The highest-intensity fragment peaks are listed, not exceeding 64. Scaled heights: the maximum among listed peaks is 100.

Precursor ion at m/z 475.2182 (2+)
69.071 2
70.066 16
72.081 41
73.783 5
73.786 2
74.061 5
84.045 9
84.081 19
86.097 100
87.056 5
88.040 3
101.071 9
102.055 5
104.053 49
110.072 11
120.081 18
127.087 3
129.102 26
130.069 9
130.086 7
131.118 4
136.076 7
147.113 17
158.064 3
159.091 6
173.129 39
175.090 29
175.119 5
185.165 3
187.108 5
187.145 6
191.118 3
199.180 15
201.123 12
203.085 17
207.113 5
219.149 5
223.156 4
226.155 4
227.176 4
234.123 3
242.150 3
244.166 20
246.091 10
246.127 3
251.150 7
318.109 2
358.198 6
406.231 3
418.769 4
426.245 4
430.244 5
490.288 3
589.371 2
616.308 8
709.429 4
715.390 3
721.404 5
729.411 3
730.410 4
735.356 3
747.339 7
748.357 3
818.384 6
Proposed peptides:
- MAMGEWPK | 99%
Theoretical neutral mass: 948.4197 Da
Matched intensity: 37%
Organism: Nematostella vectensis
Precursor neutral mass: 948.422 Da
Order taken from the database: G4-E5
Fragment ions:
immonium M	104.053
a(2)+	175.090
y(1)-H2O+	129.102
y(2)+	244.166
immonium K-NH3	84.081
b(2)+	203.085
y(1)+	147.113
immonium P	70.066
immonium E-H2O	84.045
y(5)+	616.308
y(1)-NH3+	130.086
immonium W	159.091
y(7)+	818.384
immonium E	102.055
y(3)+	430.244
y(2)-H2O+	226.155
int. MGE	318.109

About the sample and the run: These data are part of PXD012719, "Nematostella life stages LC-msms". Species of origin: Nematostella vectensis. For digestion, trypsin was used. Acquired on Q Exactive with HCD.